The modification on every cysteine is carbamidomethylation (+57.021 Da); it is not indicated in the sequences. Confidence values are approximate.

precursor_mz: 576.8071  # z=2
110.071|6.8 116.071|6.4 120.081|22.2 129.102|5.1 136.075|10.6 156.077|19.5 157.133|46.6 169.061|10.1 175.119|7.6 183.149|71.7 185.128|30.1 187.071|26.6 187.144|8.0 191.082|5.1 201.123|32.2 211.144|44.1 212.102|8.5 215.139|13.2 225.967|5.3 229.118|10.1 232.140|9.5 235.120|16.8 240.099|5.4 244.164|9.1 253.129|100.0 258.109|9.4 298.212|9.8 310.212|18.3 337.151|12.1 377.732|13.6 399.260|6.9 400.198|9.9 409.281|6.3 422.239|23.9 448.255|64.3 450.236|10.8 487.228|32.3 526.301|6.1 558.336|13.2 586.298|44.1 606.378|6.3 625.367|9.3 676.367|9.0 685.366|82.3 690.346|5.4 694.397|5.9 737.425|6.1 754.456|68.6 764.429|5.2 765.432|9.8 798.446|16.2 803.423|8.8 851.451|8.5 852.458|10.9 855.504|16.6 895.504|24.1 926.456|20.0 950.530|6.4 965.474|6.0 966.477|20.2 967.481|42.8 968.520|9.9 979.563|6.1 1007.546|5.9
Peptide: EGAPIVVSFPH
Confidence: very strong
Other possibilities: none in contention
Share of listed intensity explained: 54% | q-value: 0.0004 | Termini: one end was not made by the enzyme | Residues the ladder does not order: E1-G2
Explained peaks:
| m/z | ion |
|---|---|
| 110.071 | Imm-H |
| 120.081 | Imm-F |
| 156.077 | y1 |
| 169.061 | b2-H2O |
| 183.149 | internal-PI-CO |
| 187.071 | b2 |
| 211.144 | internal-PI |
| 235.120 | y2-H2O |
| 240.099 | b3-H2O |
| 253.129 | y2 |
| 258.109 | b3 |
| 310.212 | internal-PIV |
| 337.151 | b4-H2O |
| 399.260 | internal-IVVS |
| 400.198 | y3 |
| 409.281 | internal-PIVV |
| 448.255 | y8^2 |
| 450.236 | b5-H2O |
| 487.228 | y4 |
| 586.298 | y5 |
| 685.366 | y6 |
| 798.446 | y7 |
| 895.504 | y8 |

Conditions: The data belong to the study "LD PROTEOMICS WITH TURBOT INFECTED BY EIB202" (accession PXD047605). Sample: Scophthalmus maximus. The sample: material: liver lipid droplets; time: 48 hours post-injection; treatment: PBS injection (control). Digestion: trypsin. Instrument used: Q Exactive HF. Fragmentation used: HCD.